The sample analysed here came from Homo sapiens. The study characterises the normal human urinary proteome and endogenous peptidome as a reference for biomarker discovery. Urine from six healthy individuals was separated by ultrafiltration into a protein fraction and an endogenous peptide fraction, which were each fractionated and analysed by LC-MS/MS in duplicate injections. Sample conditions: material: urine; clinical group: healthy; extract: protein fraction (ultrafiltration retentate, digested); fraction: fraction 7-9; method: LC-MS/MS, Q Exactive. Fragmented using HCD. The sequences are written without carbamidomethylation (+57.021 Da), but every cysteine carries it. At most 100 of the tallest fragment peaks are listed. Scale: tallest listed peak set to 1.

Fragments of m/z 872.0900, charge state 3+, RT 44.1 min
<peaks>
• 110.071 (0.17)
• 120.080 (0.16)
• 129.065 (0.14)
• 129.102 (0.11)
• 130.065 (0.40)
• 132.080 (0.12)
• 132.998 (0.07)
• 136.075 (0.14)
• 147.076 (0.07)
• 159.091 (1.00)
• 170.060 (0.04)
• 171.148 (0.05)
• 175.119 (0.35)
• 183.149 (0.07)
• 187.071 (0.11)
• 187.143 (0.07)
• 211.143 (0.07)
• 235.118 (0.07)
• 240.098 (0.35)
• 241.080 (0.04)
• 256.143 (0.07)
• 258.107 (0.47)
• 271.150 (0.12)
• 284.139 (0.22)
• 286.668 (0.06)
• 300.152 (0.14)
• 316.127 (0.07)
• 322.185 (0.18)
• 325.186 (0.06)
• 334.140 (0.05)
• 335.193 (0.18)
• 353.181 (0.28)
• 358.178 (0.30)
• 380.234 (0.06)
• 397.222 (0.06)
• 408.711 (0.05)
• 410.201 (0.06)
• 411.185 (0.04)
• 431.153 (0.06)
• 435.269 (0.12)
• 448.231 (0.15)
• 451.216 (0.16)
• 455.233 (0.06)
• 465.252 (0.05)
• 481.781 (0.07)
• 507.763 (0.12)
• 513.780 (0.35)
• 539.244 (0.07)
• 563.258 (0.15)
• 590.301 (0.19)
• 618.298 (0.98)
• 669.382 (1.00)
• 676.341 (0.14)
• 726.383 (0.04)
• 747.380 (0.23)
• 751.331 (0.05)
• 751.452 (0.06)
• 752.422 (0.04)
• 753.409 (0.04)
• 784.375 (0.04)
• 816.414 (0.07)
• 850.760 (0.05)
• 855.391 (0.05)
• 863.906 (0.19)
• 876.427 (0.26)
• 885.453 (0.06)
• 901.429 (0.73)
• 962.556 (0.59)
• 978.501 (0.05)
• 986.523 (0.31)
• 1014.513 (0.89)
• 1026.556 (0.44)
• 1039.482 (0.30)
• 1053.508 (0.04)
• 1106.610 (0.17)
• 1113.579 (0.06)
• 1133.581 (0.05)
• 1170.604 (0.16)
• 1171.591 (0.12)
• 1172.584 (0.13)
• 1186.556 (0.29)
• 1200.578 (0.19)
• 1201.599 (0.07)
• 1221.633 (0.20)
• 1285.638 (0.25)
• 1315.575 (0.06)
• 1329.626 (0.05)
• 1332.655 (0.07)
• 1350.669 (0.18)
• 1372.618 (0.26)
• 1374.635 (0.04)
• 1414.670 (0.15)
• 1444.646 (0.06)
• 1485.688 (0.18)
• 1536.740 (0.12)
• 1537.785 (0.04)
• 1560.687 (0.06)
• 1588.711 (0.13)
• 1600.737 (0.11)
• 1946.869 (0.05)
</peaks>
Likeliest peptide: RNPSYPWLWEDGSPLM(ox)PHLFR - 0.99
Modifications: oxidation on M16; Molecular formula: C122H172N32O31S; Calculated mass: 2613.2587 Da; Bond coverage: 18 of 20; Protein's organism: Homo sapiens; Measured neutral mass: 2613.248 Da; Stretches of unproven order: R1-N2, P3-S4
Peak annotations: 110.07 (immonium H), 120.08 (immonium F), 136.08 (immonium Y), 159.09 (immonium W), 175.12 (y1), 183.15 (int. PL-CO), 211.14 (int. PL), 235.12 (int. PH), 256.14 (int. PW-CO), 271.15 (b2), 284.14 (int. PW), 286.67 (y4++), 316.13 (int. WE), 322.19 (y2), 335.19 (y5++), 358.18 (b6++), 397.22 (int. PWL), 408.71 (y6++), 431.15 (int. WED), 435.27 (y3), 451.22 (b7++), 455.23 (b4), 465.25 (y7++), 481.78 (y8-CH4SO++), 507.76 (b8++), 513.78 (y8++), 590.30 (a5), 618.30 (b5), 669.38 (y5), 752.42 (y6-CH4SO), 816.41 (y6), 850.76 (precursor-CH4SO+++), 901.43 (b7), 962.56 (y8-CH4SO), 1014.51 (b8), 1026.56 (y8), 1106.61 (y10-CH4SO), 1113.58 (y9), 1170.60 (y10), 1200.58 (b9), 1221.63 (y11-CH4SO), 1285.64 (y11), 1329.63 (b10), 1350.67 (y12-CH4SO), 1414.67 (y12), 1444.65 (b11), 1588.71 (b13), 1600.74 (y13)